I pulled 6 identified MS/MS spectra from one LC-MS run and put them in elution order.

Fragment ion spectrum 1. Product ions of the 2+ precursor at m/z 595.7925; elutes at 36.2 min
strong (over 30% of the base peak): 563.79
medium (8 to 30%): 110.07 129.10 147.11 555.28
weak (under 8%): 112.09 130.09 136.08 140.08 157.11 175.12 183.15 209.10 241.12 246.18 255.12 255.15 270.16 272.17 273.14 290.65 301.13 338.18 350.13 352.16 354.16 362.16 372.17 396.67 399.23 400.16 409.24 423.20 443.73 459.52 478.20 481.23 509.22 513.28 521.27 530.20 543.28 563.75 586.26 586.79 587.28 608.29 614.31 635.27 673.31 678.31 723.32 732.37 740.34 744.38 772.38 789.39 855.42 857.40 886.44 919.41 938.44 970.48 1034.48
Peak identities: y1 at 175.12 | y2 at 272.17 | y5 at 678.31 | y9 at 1034.48 | b5 at 513.28 | b6 at 673.31 | b7 at 772.38 | b8 at 919.41 | y1-H2O at 157.11 | y2-NH3 at 255.15 | y5-CH4SO at 614.31 | y8-CH4SO at 857.40 | y9-CH4SO at 970.48 | y9-NH3 2+ at 509.22 | b8-CH4SO at 855.42 | a7 at 744.38 | parent-CH4SO 2+ at 563.79 | parent-H2O 2+ at 586.79 | parent-NH3 2+ at 587.28 | imm R-NH3 at 112.09
Leading candidate: RLAGDC[Carbamidomethyl]VM[Oxidation]PR
How sure: fairly high

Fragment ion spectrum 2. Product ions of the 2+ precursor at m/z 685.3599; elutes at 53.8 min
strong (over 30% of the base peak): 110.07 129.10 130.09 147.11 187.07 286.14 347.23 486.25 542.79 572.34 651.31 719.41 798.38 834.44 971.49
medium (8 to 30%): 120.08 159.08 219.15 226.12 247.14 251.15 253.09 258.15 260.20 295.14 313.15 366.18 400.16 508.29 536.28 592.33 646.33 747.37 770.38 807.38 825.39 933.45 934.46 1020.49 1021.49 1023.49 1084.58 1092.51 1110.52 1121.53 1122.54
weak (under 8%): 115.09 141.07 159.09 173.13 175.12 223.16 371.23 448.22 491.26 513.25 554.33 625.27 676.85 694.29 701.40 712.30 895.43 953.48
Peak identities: y1 at 147.11 | y2 at 260.20 | y3 at 347.23 | y5 at 572.34 | y6 at 719.41 | y7 at 834.44 | y8 at 971.49 | y8 2+ at 486.25 | y9 at 1084.58 | y9 2+ at 542.79 | y10 2+ at 592.33 | b2 at 187.07 | b3 at 286.14 | b5 at 536.28 | b6 at 651.31 | b7 at 798.38 | b8 at 895.43 | b8 2+ at 448.22 | b9 at 1023.49 | b10 at 1110.52 | y1-H2O at 129.10 | y1-NH3 at 130.09 | y5-H2O at 554.33 | y6-H2O at 701.40 | y8-H2O at 953.48 | b10-H2O at 1092.51 | a2 at 159.08 | a3 at 258.15 | a5 at 508.29 | a7 at 770.38 | int. LH-CO at 223.16 | int. PQ at 226.12 | int. LH at 251.15 | int. HD at 253.09 | int. PQS-H2O at 295.14 | int. PQS at 313.15 | int. LHD at 366.18 | int. HDF at 400.16 | int. LHDF at 513.25 | imm H at 110.07 | imm F at 120.08
Leading candidate: GEVLHDFPQSLK
How sure: high
Further peaks fit a co-eluting peptide: VFTSWTGGGAAASR, charge 2, m/z 684.34; its peaks: y1 at 175.12 | b2 at 247.14 | y8 at 646.33 | y9 at 747.37 | y10 at 933.45 | y11 at 1020.49 | y12 at 1121.53

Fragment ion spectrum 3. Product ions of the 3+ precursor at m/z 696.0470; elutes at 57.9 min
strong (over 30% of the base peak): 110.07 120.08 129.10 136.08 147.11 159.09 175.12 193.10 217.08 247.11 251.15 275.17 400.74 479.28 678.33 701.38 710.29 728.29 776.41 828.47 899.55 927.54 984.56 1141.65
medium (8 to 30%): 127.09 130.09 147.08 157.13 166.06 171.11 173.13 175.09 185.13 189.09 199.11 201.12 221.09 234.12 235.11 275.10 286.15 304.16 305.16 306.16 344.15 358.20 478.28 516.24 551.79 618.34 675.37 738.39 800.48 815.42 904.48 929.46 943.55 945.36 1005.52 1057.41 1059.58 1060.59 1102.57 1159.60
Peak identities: y1 at 147.11 | y6 at 675.37 | y7 at 776.41 | y8 at 904.48 | y9 at 1005.52 | y10 at 1102.57 | y10 2+ at 551.79 | y11 at 1159.60 | b6 at 618.34 | b7 2+ at 358.20 | b8 at 828.47 | b9 at 927.54 | b10 at 984.56 | y1-H2O at 129.10 | y1-NH3 at 130.09 | y4-NH3 2+ at 201.12 | a8 at 800.48 | a9 at 899.55 | imm Y at 136.08
Leading candidate: AGGYRLPIVGPTQTEQASLK
How sure: high

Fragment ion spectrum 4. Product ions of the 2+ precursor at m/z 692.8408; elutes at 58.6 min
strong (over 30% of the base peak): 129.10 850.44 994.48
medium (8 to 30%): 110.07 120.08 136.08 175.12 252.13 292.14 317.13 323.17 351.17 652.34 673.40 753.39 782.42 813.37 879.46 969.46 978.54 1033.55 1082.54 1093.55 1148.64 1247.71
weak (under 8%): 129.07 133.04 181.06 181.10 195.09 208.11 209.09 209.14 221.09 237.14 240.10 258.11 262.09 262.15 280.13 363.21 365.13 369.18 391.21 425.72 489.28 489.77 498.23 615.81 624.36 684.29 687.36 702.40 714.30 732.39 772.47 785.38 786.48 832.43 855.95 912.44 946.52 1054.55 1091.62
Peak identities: y1 at 175.12 | y2 at 262.15 | y7 at 786.48 | y8 at 946.52 | y9 at 1033.55 | b2 at 221.09 | imm C(cam) at 133.04 | imm Y at 136.08
Leading candidate: YGMSC[Carbamidomethyl]AQVLLSR
How sure: fairly high
Further peaks fit a co-eluting peptide: QPAAFC[Carbamidomethyl]GVVGLKPTYGAVSR, charge 3, m/z 693.37; its peaks: y5 at 489.28 | y6 at 652.34 | y7 at 753.39 | y8 at 850.44 | y9 at 978.54 | y10 at 1091.62 | y11 at 1148.64 | y12 at 1247.71

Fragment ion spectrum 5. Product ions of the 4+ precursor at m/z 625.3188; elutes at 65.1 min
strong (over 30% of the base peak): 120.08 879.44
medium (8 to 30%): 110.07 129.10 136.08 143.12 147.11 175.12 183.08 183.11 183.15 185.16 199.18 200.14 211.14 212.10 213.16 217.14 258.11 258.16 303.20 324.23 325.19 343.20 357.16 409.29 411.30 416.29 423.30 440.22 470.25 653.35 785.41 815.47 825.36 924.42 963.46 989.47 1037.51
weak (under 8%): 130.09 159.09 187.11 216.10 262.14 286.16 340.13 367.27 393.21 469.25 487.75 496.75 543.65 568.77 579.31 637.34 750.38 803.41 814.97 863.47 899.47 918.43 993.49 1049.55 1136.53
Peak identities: y1 at 147.11 | y2 at 262.14 | y5 at 579.31 | y7 at 803.41 | y8 at 918.43 | y9 at 989.47 | y10 at 1136.53 | y10 2+ at 568.77 | b8 2+ at 470.25 | y1-H2O at 129.10 | y1-NH3 at 130.09 | b9-NH3 at 993.49 | b9-H2O 2+ at 496.75 | b12-H2O 2+ at 637.34 | a2 at 200.14 | imm H at 110.07 | imm F at 120.08
Leading candidate: QVLC[Carbamidomethyl]ITHSAPIAAFADSHFGIDK
How sure: fairly high
Further peaks fit a co-eluting peptide: EAGIPEMISFR, charge 2, m/z 625.32; its peaks: y1 at 175.12 | b3 at 258.11 | y5 at 653.35 | y7 at 879.44 | y9 at 1049.55

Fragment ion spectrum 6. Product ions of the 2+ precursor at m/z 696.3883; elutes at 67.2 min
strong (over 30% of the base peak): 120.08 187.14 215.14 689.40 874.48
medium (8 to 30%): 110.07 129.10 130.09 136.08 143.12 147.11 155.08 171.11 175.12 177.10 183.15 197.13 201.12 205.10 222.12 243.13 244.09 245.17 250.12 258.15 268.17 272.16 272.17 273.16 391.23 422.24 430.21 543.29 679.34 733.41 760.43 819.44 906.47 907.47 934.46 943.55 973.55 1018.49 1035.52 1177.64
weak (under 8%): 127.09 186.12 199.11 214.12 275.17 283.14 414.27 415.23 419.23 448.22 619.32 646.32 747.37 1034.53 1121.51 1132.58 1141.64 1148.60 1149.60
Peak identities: y1 at 147.11 | y2 at 275.17 | y3 at 422.24 | y6 at 689.40 | y7 at 760.43 | y8 at 874.48 | y9 at 973.55 | y11 at 1177.64 | b2 at 215.14 | b3 at 272.16 | b4 at 419.23 | y1-H2O at 129.10 | y1-NH3 at 130.09 | y2-NH3 at 258.15 | b2-H2O at 197.13 | a2 at 187.14 | a4 at 391.23 | int. PG-CO at 127.09 | int. LG-CO at 143.12 | int. PG at 155.08 | int. LG at 171.11 | int. GF-CO at 177.10 | int. VN-CO at 186.12 | int. GF at 205.10 | int. VN at 214.12 | int. PGL at 268.17 | int. PGLF at 415.23 | int. PGLFQ at 543.29 | imm F at 120.08
Leading candidate: TLGFVNAPGLFQK
How sure: high
Further peaks fit a co-eluting peptide: ELITDSIEIMAR, charge 2, m/z 695.87; its peaks: y1 at 175.12 | b2 at 243.13 | y5 at 619.32 | y7 at 819.44 | y8 at 934.46 | y9 at 1035.52 | y10 at 1148.60

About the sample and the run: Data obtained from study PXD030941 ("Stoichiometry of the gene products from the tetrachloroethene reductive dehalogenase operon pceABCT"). The sample was sourced from Dehalobacter restrictus. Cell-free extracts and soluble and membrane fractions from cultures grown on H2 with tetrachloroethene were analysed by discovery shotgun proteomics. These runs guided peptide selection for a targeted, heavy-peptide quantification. Cleaved with trypsin. Mass spectrometer: Orbitrap Exploris 480. Fragmentation method: HCD.